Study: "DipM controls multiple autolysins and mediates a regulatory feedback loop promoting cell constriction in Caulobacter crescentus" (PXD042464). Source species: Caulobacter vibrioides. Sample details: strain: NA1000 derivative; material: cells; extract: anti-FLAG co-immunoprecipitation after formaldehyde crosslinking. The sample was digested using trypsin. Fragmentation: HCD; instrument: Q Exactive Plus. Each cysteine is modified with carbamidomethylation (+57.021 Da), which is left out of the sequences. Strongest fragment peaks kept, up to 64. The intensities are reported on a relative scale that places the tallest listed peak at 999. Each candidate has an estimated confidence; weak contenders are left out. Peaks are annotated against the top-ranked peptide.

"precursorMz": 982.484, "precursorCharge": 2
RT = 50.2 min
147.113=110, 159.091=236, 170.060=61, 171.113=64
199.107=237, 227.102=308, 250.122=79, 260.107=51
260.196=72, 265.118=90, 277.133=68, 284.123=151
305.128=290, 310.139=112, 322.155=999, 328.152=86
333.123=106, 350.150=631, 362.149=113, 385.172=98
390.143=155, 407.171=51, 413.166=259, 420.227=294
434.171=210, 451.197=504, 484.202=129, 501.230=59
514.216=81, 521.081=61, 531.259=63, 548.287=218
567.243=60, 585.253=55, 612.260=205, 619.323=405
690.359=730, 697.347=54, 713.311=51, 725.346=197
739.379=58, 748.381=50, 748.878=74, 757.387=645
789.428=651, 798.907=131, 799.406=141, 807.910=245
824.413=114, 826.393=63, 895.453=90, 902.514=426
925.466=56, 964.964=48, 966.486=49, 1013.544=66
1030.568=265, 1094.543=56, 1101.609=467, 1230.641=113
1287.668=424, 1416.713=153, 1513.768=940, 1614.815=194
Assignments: 147.113: y1 +K | 260.196: y2 +L | 420.227: y3 +C | 548.287: y4 +Q | 619.323: y5 +A | 690.359: y6 +A | 789.428: y7 +V | 902.514: y8 +I | 1030.568: y9 +Q | 1101.609: y10 +A | 1230.641: y11 +E | 1287.668: y12 +G | 1416.713: y13 +E | 1513.768: y14 +P | 757.387: y14^2 | 1614.815: y15 +T | 807.910: y15^2 | 350.150: b2 +WY | 451.197: b3 +T | 531.259: y4-17 | 1013.544: y9-17 | 748.381: y14-18^2 | 748.878: y14-17^2 | 798.907: y15-18^2 | 322.155: a2 | 171.113: internal VA | 199.107: internal TP | 227.102: internal PE | 265.118: internal YT | 284.123: internal PEG | 310.139: internal TPE-18 | 328.152: internal TPE | 385.172: internal TPEG | 413.166: internal PEGE | 484.202: internal PEGEA | 612.260: internal PEGEAQ | 159.091: imm. W | 799.406: y15-18^2 isotope
Best match: WYTPEGEAQIVAAQCLK
Match confidence: 99%
Elemental formula: C88H134N22O27S
Monoisotopic mass: 1962.9509 Da
Explained intensity: 82%
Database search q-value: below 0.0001
Protein's organism: Caulobacter vibrioides
Neutral mass: 1962.953 Da